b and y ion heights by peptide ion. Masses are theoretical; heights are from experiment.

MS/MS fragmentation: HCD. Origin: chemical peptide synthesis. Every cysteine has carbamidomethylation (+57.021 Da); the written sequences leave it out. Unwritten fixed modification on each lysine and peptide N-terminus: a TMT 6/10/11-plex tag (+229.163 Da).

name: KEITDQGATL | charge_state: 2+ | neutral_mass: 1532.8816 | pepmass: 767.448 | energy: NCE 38
m/z|norm. int.|annotation
132.102|0.030|y(1)
233.150|0.140|y(2)
523.318|1.000|b(5) 2+
587.348|0.330|b(6) 2+
587.428|0.030|b(1)
615.858|0.800|b(7) 2+
651.377|0.460|b(8) 2+
701.901|0.150|b(9) 2+
716.471|0.070|b(2)
829.555|0.040|b(3)
930.602|0.020|b(4)
1045.629|0.110|b(5)
1173.688|0.050|b(6)
1230.709|0.060|b(7)
1301.747|0.030|b(8)

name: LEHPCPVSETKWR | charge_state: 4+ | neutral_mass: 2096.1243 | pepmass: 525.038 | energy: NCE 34
m/z|norm. int.|annotation
175.119|0.240|y(1)
305.182|0.120|b(3) 2+
343.254|0.200|b(1)
353.708|0.010|b(4) 2+
361.198|0.040|y(2)
410.256|0.070|y(4) 2+
411.238|0.020|y(8) 3+
433.723|0.070|b(5) 2+
472.297|0.880|b(2)
474.777|0.030|y(5) 2+
496.933|0.020|y(10) 3+
518.293|0.140|y(6) 2+
567.827|0.130|y(7) 2+
609.356|0.560|b(3)
616.353|1.000|y(8) 2+
696.369|0.210|y(9) 2+
744.895|0.060|y(10) 2+
819.504|0.030|y(4)
948.546|0.020|y(5)
1035.578|0.120|y(6)
1134.647|0.040|y(7)
1231.700|0.060|y(8)

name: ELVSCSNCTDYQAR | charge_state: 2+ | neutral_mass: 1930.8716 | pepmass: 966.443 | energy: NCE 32
m/z|norm. int.|annotation
175.119|0.250|y(1)
246.156|0.060|y(2)
359.213|0.640|b(1)
374.215|0.060|y(3)
472.297|0.650|b(2)
537.278|1.000|y(4)
571.365|0.630|b(3)
652.305|0.060|y(5)
658.397|0.190|b(4)
753.353|0.060|y(6)
818.428|0.140|b(5)
905.460|0.090|b(6)
913.383|0.070|y(7)
1019.503|0.120|b(7)
1027.426|0.080|y(8)
1114.458|0.130|y(9)
1179.534|0.050|b(8)
1274.489|0.140|y(10)
1280.581|0.040|b(9)
1361.521|0.500|y(11)
1395.608|0.360|b(10)
1460.589|0.240|y(12)
1558.672|0.040|b(11)
1573.673|0.210|y(13)
1686.730|0.030|b(12)
1757.767|0.050|b(13)